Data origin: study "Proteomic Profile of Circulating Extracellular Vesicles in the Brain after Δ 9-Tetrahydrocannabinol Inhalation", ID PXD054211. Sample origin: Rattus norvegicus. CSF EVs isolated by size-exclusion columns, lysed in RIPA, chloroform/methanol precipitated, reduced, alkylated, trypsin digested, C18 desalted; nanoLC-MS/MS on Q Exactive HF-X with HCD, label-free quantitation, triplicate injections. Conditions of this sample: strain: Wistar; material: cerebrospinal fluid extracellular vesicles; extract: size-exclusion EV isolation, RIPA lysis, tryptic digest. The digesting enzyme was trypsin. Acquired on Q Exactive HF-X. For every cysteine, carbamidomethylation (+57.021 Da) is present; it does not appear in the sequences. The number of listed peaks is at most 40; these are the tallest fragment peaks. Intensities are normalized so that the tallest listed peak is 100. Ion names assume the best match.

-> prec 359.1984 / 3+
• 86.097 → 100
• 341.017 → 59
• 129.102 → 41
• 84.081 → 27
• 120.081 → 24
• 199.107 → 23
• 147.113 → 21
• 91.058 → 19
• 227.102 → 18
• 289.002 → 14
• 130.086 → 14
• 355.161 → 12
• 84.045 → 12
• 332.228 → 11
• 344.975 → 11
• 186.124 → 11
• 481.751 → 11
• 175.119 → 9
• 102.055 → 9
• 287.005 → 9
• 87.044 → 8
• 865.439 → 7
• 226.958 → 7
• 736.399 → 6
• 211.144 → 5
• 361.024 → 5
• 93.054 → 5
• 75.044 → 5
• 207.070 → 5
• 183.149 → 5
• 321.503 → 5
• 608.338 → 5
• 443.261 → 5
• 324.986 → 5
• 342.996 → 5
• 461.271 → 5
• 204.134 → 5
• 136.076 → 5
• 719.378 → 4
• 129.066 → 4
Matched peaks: 86.097 imm(L/I) | 129.102 y1-H2O | 84.081 imm(K-NH3) | 120.081 imm(F) | 147.113 y1 | 130.086 y1-NH3 | 355.161 internal-PEQ | 84.045 imm(E-H2O) | 332.228 y3 | 481.751 y8^2 | 102.055 imm(E) | 865.439 y7 | 736.399 y6 | 211.144 b2 | 183.149 a2 | 321.503 y8^3 | 608.338 y5 | 443.261 y4-H2O | 461.271 y4 | 719.378 y6-NH3
Assignment: LPEQFEGKK - 98%
Modifications: none
Monoisotopic mass: 1074.5710 Da
Precursor error: +2.2 ppm
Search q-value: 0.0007
Neutral mass: 1074.573 Da